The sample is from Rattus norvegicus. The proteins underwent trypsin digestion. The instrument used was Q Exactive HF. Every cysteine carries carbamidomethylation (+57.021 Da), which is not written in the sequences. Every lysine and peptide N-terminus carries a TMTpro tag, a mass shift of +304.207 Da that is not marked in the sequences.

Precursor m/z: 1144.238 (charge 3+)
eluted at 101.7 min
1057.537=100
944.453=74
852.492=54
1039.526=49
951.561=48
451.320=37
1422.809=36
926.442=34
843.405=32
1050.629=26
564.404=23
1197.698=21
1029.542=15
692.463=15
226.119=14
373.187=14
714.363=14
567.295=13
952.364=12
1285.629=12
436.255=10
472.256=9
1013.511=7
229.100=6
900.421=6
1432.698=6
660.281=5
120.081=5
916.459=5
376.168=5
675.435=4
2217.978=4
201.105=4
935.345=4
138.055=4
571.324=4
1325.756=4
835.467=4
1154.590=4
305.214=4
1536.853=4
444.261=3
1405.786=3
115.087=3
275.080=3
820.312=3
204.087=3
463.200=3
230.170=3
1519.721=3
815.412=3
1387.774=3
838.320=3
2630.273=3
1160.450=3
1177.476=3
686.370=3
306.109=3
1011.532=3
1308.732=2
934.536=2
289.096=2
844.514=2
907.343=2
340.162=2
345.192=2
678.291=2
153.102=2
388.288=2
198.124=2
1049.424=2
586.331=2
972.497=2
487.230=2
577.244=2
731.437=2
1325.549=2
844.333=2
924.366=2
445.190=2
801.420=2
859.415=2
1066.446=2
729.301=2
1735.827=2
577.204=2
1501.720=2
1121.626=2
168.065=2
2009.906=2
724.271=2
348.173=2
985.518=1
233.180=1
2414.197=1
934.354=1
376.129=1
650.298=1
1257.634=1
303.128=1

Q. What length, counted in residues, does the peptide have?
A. 24 residues.

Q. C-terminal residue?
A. K, lysine.

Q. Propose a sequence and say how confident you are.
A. MMFETIPMFSGGTCNPQFVVCQLK, probability 0.99

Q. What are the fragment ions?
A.
- 451.320: y_1+
- 564.404: y_2+
- 692.463: y_3+
- 852.492: y_4+
- 951.561: y_5+
- 1050.629: y_6+
- 1197.698: y_7+
- 1325.756: y_8+
- 1422.809: y_9+
- 1536.853: y_10+
- 436.255: b_1+
- 567.295: b_2+
- 714.363: b_3+
- 843.405: b_4+
- 944.453: b_5+
- 1057.537: b_6+
- 1154.590: b_7+
- 1285.629: b_8+
- 1432.698: b_9+
- 1519.721: b_10+
- 675.435: y_3-NH3+
- 835.467: y_4-NH3+
- 934.536: y_5-NH3+
- 1308.732: y_8-NH3+
- 1405.786: y_9-NH3+
- 926.442: b_5-H2O+
- 1039.526: b_6-H2O+
- 1501.720: b_10-H2O+
- 686.370: a_3+
- 815.412: a_4+
- 916.459: a_5+
- 1029.542: a_6+
- 1257.634: a_8+
- 198.124: PQ-CO internal
- 201.105: PM-CO internal
- 226.119: PQ internal
- 229.100: PM internal
- 275.080: CN internal
- 289.096: CQ internal
- 303.128: SGGT internal
- 340.162: NPQ internal
- 373.187: PQF internal
- 376.129: TCN internal
- 376.168: PMF internal
- 463.200: PMFS internal
- 472.256: PQFV internal
- 487.230: NPQF internal
- 571.324: PQFVV internal
- 577.244: PMFSGG internal
- 120.081: imm(F)
- 305.214: tag ion